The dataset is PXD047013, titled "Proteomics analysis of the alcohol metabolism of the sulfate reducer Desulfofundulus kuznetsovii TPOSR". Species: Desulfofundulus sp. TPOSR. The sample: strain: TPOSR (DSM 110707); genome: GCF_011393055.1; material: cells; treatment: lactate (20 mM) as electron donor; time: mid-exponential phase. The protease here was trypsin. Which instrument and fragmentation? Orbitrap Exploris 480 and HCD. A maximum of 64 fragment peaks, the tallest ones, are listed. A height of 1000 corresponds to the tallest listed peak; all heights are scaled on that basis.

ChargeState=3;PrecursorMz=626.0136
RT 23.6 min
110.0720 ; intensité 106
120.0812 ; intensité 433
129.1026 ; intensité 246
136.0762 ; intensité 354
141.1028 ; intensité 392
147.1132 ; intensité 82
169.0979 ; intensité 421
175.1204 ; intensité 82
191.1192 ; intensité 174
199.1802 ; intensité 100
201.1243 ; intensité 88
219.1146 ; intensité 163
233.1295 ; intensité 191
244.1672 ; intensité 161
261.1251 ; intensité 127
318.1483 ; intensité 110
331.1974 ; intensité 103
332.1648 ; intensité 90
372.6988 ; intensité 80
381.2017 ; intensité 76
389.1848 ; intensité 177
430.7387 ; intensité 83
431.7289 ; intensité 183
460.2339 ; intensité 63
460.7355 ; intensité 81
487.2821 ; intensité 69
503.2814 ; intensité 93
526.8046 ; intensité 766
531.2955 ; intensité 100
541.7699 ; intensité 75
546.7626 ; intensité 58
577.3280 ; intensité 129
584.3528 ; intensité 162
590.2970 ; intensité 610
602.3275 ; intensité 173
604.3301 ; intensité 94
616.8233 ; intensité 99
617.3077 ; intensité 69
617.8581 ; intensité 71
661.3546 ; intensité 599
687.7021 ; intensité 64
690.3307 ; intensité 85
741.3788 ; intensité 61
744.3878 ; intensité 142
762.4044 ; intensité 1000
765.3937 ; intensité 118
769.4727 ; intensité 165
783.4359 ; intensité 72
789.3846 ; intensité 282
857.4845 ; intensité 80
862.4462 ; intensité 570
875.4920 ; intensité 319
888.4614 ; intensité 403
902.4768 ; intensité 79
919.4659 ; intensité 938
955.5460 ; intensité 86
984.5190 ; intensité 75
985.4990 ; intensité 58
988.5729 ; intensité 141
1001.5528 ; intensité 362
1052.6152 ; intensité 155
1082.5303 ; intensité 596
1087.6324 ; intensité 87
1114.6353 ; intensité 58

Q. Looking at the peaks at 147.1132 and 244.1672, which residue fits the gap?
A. Peak-to-peak difference 97.0540; matches proline (P), residue mass 97.0528.

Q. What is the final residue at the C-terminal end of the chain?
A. K = lysine.

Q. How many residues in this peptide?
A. It has 18 residues.

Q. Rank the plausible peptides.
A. {"FANDNKVVLITGTATSPK": "99%"}

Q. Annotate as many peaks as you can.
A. 762.40: y8, 661.35: y7, 120.08: Imm-F, 888.46: b8, 1001.55: b9, 875.49: y9, 789.38: b7, 129.10: y1-H2O, 191.12: a2, 219.11: b2, 244.17: y2, 744.39: y8-H2O, 988.57: y10, 331.20: y3, 604.33: y6, 503.28: y5, 1087.63: y11, 690.33: b6, 147.11: y1, 372.70: y8-H2O++, 857.48: y9-H2O, 984.52: b9-NH3, 1114.64: b10

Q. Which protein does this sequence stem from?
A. Amino acid/amide ABC transporter substrate-binding protein, HAAT family (SAMN02745219_00937, A0A1M6DJ32, Desulfofundulus thermosubterraneus), residues 124 to 141.

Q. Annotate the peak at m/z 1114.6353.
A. Ion: b10. m/z: 1114.6353. Corresponds to the first 10 residues (FANDNKVVLI), charge 1+.

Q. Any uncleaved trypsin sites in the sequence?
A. It contains 1, located after K6.

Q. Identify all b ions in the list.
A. b2, b6, b7, b8, b9 and b10.